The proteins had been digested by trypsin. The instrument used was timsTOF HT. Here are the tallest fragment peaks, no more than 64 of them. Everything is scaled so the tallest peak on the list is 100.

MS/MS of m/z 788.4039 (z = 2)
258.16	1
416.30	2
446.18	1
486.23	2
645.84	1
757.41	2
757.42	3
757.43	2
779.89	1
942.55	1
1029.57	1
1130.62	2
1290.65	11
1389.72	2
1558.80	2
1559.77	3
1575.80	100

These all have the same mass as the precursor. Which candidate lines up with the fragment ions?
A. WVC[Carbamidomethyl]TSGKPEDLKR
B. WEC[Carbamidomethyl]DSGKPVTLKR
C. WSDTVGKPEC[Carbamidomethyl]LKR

A, namely WVC[Carbamidomethyl]TSGKPEDLKR.

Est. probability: 99%
Fragment assignments:
ion	m/z
a2	258.16
y3	416.30
b3	446.18
y11++	645.84
y6	757.42
p-NH3++	779.89
y8	942.55
y9	1029.57
y10	1130.62
y11	1290.65
y12	1389.72
p	1575.80